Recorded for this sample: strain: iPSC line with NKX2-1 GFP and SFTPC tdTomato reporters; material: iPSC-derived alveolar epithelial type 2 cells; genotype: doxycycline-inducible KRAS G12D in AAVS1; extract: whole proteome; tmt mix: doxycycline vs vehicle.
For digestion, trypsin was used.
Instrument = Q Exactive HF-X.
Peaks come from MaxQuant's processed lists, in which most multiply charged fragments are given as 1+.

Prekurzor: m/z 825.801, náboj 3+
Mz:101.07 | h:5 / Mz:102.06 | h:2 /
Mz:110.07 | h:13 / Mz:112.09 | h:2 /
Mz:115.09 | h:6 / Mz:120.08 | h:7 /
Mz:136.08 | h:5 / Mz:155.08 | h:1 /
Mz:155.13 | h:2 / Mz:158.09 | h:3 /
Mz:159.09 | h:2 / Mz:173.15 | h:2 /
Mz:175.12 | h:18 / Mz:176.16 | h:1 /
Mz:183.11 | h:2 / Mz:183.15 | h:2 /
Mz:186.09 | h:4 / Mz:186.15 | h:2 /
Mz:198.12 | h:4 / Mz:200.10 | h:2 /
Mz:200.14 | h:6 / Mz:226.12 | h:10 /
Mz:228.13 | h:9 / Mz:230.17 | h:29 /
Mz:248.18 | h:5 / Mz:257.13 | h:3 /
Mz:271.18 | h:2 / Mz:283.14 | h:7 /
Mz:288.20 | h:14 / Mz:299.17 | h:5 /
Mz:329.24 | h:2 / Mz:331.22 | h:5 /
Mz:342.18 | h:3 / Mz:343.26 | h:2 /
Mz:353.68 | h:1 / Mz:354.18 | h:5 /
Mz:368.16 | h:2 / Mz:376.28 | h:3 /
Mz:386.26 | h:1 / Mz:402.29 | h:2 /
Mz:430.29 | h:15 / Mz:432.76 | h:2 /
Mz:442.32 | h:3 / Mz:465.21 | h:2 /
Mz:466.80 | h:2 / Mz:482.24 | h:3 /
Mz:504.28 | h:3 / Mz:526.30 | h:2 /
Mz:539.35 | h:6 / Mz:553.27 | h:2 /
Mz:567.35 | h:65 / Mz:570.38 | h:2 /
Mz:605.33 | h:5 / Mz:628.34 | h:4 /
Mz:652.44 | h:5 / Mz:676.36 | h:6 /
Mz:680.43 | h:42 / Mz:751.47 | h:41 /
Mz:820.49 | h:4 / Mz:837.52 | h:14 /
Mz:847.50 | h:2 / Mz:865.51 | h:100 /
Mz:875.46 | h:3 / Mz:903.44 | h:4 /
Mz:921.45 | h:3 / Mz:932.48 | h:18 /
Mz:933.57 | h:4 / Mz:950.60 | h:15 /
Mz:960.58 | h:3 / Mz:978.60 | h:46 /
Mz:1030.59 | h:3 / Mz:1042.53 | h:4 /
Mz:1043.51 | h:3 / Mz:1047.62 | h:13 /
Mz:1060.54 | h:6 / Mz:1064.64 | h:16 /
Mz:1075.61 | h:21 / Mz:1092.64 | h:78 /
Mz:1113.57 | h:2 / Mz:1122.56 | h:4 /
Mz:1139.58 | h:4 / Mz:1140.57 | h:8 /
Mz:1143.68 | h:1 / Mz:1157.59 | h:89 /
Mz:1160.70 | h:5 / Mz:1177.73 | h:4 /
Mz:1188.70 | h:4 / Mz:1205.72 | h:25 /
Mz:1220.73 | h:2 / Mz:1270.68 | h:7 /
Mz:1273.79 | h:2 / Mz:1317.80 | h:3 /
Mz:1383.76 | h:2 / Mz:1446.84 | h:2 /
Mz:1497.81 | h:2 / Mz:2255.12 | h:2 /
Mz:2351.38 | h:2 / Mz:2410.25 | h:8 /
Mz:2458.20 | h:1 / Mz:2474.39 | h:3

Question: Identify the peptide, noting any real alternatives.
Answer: [+229.1629]-TVHLANLNLLPQGAQATSELR (0.99)

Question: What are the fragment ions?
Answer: imm. Q 101.07, imm. E 102.06, imm. H 110.07, imm. R-NH3 112.09, y1-NH3 158.09, y1 175.12, AN internal 186.09, PQ-CO internal 198.12, AQ internal 200.10, NL-CO internal 200.14, PQ internal 226.12, NL internal 228.13, cleaved tag 230.17, QGA internal 257.13, y2-NH3 271.18, PQG internal 283.14, y2 288.20, LAN internal 299.17, b1 331.22, NLN internal 342.18, PQGA internal 354.18, a2 402.29, b2 430.29, PQGAQ internal 482.24, y4 504.28, a3 539.35, PQGAQA internal 553.27, b3 567.35, y5 605.33, a4 652.44, y6 676.36, b4 680.43, b5 751.47, a6 837.52, b6-H2O 847.50, b6 865.51, y8 875.46, y9 932.48, a7 950.60, b7-H2O 960.58, b7 978.60, y10-H2O 1042.53, y10-NH3 1043.51, y10 1060.54, a8 1064.64, b8-NH3 1075.61, b8 1092.64, y11-H2O 1139.58, y11-NH3 1140.57, y11 1157.59, a9 1177.73, b9-NH3 1188.70, b9 1205.72, y12 1270.68, y13 1383.76, y14 1497.81

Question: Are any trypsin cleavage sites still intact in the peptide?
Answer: No site was missed.

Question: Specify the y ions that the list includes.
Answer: y1, y2, y4, y5, y6, y8, y9, y10, y11, y12, y13 and y14.

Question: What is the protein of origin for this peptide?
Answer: Zinc finger protein 532 (ZNF532, Q9HCE3), residues 521 to 541.

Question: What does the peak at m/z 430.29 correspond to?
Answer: The ion b2 gives the peak at m/z 430.29; it corresponds to the first 2 residues (TV), charge 1+.